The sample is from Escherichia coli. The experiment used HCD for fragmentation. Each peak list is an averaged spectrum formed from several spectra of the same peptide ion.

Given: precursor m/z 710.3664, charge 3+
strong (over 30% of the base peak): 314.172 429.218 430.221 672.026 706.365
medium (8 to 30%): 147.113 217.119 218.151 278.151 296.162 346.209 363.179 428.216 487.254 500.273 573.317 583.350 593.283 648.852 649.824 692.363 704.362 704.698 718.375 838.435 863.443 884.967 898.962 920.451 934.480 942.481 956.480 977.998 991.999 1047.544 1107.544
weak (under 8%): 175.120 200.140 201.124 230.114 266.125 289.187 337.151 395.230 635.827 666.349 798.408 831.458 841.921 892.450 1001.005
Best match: DWRGGRGASQNIIPSSTGAAK 90%
Chemical formula: C89H145N31O30; Share of listed intensity explained: 52%; Backbone bonds with an ion: 10 of 20; From protein: Glyceraldehyde-3-phosphate dehydrogenase A (gapA, P0A9B2); Location: 193-213
Peak identities: 672.026 -> y_20(3+); 706.365 -> b_13(2+); 430.221 -> a_3; 718.375 -> y_8; 147.113 -> y_1; 218.151 -> y_2; 956.480 -> b_19(2+); 649.824 -> b_12(2+); 991.999 -> b_20(2+); 692.363 -> y_15-H2O(2+); 704.698 -> prec-NH3(3+); 593.283 -> b_11(2+); 346.209 -> y_4; 704.362 -> prec-H2O(3+); 200.140 -> y_2-H2O; 798.408 -> b_15(2+); 841.921 -> b_16(2+); 892.450 -> b_17(2+); 831.458 -> y_9; 201.124 -> y_2-NH3; 289.187 -> y_3; 230.114 -> TGA internal